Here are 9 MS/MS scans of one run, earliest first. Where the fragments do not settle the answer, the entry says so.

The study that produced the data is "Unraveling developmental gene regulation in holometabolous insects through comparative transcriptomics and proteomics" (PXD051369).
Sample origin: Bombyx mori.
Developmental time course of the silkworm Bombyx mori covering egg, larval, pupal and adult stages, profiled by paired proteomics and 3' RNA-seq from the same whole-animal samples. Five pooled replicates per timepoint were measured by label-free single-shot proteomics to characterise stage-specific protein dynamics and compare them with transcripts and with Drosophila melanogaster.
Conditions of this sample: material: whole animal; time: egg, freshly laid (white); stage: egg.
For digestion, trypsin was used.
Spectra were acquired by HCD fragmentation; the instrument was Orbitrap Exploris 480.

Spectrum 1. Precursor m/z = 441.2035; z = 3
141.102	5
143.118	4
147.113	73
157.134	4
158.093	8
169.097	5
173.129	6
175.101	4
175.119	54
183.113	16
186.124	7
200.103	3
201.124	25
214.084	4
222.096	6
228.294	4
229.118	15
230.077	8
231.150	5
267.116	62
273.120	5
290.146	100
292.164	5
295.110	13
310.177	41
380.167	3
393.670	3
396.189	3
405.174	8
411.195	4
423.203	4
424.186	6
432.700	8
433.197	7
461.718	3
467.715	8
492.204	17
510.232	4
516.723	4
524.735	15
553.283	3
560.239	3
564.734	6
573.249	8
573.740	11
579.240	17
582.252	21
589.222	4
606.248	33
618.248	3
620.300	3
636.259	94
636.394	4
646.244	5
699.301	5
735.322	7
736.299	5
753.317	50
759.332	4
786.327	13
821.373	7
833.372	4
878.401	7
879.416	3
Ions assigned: 175.119 y1 +R, 290.146 y2 +D, 405.174 y3 +D, 492.204 y4 +S, 579.240 y5 +S, 636.259 y6 +G, 878.401 y7 +K(glut), 229.118 b2 +LD, 516.723 b9++, 158.093 y1-NH3, 273.120 y2-NH3, 618.248 y6-H2O, 201.124 a2, 573.249 internal DNTK(glut)
First choice: LDNTK(glut)GSSDDR
Confidence: probable
Modified residues: glutarylation on K5
Bonds covered: 8 of 10

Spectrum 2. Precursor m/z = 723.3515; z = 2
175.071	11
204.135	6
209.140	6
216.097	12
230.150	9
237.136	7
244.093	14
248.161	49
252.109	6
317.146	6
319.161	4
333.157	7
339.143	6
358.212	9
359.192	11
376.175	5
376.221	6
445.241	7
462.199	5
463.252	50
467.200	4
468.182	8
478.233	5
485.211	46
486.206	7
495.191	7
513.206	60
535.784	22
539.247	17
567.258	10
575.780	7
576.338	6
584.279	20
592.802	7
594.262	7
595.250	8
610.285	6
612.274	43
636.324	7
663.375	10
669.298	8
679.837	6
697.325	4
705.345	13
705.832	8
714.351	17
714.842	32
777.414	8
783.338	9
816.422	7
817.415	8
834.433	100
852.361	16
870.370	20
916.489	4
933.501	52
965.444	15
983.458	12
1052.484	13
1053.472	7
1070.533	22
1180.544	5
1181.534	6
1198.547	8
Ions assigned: 248.161 y2 +TK, 376.221 y3 +Q, 463.252 y4 +S, 576.338 y5 +I, 777.414 y7 +NS, 834.433 y8 +G, 933.501 y9 +V, 535.784 y10++ +H, 592.802 y11++ +N, 636.324 y12++ +S, 679.837 y13++ +S, 175.071 b2 +SS, 513.206 b5 +SNH, 612.274 b6 +V, 669.298 b7 +G, 783.338 b8 +N, 870.370 b9 +S, 983.458 b10 +I, 1198.547 b12 +SQ, 230.150 y2-H2O, 358.212 y3-H2O, 359.192 y3-NH3, 445.241 y4-H2O, 816.422 y8-H2O, 244.093 b3-H2O, 495.191 b5-H2O, 594.262 b6-H2O, 595.250 b6-NH3, 852.361 b9-H2O, 965.444 b10-H2O, 1052.484 b11-H2O, 1180.544 b12-H2O, 485.211 a5, 584.279 a6, 714.351 precursor-H2O++, 714.842 precursor-NH3++, 209.140 internal HV-CO, 216.097 internal SQ, 237.136 internal HV, 252.109 internal NH, 317.146 internal SQT, 339.143 internal SNH
First choice: SSSNHVGNSISQTK
Confidence: secure
Modified residues: none
Bonds covered: 12 of 13
Cleavage: one end was not made by the enzyme

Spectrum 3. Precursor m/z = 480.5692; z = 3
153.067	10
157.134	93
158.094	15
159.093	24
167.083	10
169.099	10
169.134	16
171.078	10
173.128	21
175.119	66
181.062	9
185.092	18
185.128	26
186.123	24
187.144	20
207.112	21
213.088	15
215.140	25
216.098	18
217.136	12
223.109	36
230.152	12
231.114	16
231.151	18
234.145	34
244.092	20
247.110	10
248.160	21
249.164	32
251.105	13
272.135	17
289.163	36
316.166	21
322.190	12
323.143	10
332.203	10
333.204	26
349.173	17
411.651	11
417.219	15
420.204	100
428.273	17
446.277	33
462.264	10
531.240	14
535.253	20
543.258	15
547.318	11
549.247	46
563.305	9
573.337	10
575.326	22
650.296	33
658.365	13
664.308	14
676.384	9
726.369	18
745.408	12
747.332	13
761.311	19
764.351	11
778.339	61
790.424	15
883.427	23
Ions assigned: 175.119 y1 +R, 289.163 y2 +N, 420.204 y3 +M, 549.247 y4 +E, 650.296 y5 +T, 446.277 b3 +K(cam)FL, 575.326 b4 +E, 158.094 y1-NH3, 272.135 y2-NH3, 531.240 y4-H2O, 316.166 b2-NH3, 658.365 b5-H2O
First choice: K(cam)FLETNTEMNR
Confidence: uncertain
Other contenders: (cam)-KFLETNTEMNR [outside chance]
The fragments leave the site open.

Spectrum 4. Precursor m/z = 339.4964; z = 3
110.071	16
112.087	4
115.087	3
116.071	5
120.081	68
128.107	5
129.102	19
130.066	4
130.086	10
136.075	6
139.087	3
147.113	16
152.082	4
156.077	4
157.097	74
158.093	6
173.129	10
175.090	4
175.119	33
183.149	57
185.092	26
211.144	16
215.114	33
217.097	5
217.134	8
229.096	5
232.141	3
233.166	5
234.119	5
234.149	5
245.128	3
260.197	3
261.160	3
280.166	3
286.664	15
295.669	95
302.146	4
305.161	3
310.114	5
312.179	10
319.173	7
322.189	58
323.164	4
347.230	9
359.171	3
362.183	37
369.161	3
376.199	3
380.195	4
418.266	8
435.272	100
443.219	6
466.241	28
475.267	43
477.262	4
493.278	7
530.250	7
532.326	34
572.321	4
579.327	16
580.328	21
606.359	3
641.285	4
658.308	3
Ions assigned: 175.119 y1 +R, 312.179 y2 +H, 443.219 y3 +M, 530.250 y4 +S, 658.308 y5 +Q, 245.128 b2 +PF, 359.171 b3 +N, 158.093 y1-NH3, 641.285 y5-NH3, 217.134 a2, 110.071 imm(H), 112.087 imm(R-NH3), 120.081 imm(F)
First choice: PFNQSMHR
Confidence: favoured

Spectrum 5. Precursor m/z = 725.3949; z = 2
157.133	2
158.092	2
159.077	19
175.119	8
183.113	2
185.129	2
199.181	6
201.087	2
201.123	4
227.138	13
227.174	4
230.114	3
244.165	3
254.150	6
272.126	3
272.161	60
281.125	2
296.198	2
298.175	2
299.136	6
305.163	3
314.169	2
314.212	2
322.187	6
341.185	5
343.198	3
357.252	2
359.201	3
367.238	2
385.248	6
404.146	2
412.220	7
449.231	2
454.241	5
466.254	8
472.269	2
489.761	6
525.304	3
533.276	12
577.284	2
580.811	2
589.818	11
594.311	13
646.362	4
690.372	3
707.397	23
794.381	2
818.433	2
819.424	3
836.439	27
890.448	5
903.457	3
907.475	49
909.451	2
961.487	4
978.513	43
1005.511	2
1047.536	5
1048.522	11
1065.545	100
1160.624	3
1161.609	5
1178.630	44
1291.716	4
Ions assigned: 175.119 y1 +R, 466.254 y3 +H(cam)P, 594.311 y4 +Q, 707.397 y5 +L, 836.439 y6 +E, 907.475 y7 +A, 454.241 y7++, 978.513 y8 +A, 489.761 y8++, 1065.545 y9 +S, 533.276 y9++, 1291.716 y11 +IL, 646.362 y11++, 159.077 b2 +SA, 272.161 b3 +I, 385.248 b4 +L, 1178.630 b11, 589.818 b11++, 158.092 y1-NH3, 449.231 y3-NH3, 577.284 y4-NH3, 690.372 y5-NH3, 818.433 y6-H2O, 890.448 y7-NH3, 961.487 y8-NH3, 1047.536 y9-H2O, 1048.522 y9-NH3, 254.150 b3-H2O, 367.238 b4-H2O, 525.304 b6-H2O, 580.811 b11-H2O++, 244.165 a3, 357.252 a4, 157.133 internal AI-CO, 183.113 internal LS-H2O, 185.129 internal AI, 199.181 internal IL-CO, 201.087 internal AE, 201.123 internal LS, 227.174 internal IL, 230.114 internal SAA, 272.126 internal AAE, 314.169 internal AEL, 343.198 internal LSAA
First choice: SAILSAAELQH(cam)PR
Confidence: favoured

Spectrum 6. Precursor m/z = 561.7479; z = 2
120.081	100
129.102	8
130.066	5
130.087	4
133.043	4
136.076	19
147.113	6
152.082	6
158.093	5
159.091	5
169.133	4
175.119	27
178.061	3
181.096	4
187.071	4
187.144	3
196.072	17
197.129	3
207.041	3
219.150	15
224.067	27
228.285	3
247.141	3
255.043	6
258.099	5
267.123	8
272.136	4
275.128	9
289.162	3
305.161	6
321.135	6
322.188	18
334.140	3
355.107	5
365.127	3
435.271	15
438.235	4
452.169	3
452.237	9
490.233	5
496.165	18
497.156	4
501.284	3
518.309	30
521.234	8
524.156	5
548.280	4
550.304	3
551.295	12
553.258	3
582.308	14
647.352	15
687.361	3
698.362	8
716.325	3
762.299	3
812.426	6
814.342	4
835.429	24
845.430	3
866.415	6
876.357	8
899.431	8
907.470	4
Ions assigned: 147.113 y1 +K, 438.235 y4 +SGF, 553.258 y5 +D, 716.325 y6 +Y, 876.357 y7 +C(cam), 247.141 b2 +FV, 129.102 y1-H2O, 130.087 y1-NH3, 219.150 a2, 120.081 imm(F), 133.043 imm(C(cam)), 136.076 imm(Y)
First choice: FVC(cam)YDSGFK
Confidence: favoured

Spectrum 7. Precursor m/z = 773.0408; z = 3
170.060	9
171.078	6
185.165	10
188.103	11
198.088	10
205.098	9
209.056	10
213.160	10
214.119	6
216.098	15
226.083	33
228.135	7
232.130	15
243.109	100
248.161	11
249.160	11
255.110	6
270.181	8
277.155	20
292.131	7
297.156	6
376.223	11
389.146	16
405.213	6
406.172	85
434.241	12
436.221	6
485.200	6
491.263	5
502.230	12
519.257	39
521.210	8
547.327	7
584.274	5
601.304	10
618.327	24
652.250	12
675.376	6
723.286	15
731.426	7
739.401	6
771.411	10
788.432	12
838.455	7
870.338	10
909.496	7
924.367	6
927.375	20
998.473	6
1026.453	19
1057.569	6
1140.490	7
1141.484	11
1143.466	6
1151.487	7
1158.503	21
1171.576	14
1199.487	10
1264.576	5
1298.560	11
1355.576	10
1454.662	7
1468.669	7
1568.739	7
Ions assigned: 232.130 y2 +VN, 436.221 y4 +FG, 1158.503 y11, 243.109 b2 +NQ, 406.172 b3 +Y, 519.257 b4 +L, 618.327 b5 +V, 788.432 b7 +LG, 214.119 y2-H2O, 1140.490 y11-H2O, 1141.484 y11-NH3, 1355.576 y13-H2O, 226.083 b2-NH3, 389.146 b3-NH3, 502.230 b4-NH3, 601.304 b5-NH3, 771.411 b7-NH3, 491.263 a4, 185.165 internal LV-CO, 188.103 internal TN-CO, 198.088 internal TN-H2O, 205.098 internal FG, 213.160 internal LV, 216.098 internal TN, 249.160 internal YL-CO, 270.181 internal VLG, 277.155 internal YL, 292.131 internal QY, 376.223 internal YLV, 405.213 internal QYL, 521.210 internal PNGDH, 652.250 internal PNGDHM
First choice: NQYLVLGVGTNPNGDHMAFGVN
Confidence: probable
Modified residues: none
Bonds covered: 8 of 21
Cleavage: one end was not made by the enzyme

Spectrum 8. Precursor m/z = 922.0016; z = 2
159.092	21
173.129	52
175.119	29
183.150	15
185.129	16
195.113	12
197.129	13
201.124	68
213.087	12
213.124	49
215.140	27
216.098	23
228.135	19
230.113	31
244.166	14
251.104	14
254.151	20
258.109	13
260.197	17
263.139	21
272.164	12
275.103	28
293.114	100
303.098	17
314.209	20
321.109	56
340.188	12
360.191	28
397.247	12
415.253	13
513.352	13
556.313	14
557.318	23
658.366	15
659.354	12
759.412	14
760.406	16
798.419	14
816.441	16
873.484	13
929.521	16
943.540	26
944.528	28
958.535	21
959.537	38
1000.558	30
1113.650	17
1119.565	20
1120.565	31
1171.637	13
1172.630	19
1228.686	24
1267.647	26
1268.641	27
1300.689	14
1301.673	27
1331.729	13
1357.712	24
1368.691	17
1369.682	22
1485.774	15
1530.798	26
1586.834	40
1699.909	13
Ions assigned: 260.197 y2 +LK, 658.366 y5 +HFN, 759.412 y6 +T, 943.540 y8 +AL, 1171.637 y10 +DI, 1300.689 y11 +E, 201.124 b2 +SL, 314.209 b3 +L, 415.253 b4 +T, 397.247 b4-H2O, 173.129 a2, 1172.630 y10 M+1
First choice: SLLTQEDIALTHFNLK
Confidence: secure
Modified residues: none
Bonds covered: 9 of 15
Cleavage: one end was not made by the enzyme

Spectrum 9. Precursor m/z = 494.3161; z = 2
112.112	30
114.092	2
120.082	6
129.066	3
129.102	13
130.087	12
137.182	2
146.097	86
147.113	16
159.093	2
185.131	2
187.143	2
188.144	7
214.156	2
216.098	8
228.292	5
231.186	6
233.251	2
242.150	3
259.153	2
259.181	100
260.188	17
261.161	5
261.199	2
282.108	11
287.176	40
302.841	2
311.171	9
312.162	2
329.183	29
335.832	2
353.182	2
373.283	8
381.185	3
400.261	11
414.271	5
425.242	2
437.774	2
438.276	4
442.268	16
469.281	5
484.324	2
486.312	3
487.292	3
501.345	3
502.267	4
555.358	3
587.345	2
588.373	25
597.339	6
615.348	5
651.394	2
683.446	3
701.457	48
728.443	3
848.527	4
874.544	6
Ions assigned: 147.113 y1 +K, 373.283 y3 +LL, 501.345 y4 +Q, 588.373 y5 +S, 701.457 y6 +L, 848.527 y7 +F, 287.176 b2 +(+26)-IF, 400.261 b3 +L, 487.292 b4 +S, 615.348 b5 +Q, 728.443 b6 +L, 129.102 y1-H2O, 130.087 y1-NH3, 683.446 y6-H2O, 469.281 b4-H2O, 597.339 b5-H2O, 112.112 a1, 259.181 a2, 214.156 internal QL-CO, 216.098 internal SQ, 242.150 internal QL, 261.161 internal FL, 311.171 internal LSQ-H2O, 329.183 internal LSQ, 442.268 internal LSQL, 120.082 imm(F)
First choice: (+26)-IFLSQLLK
Confidence: favoured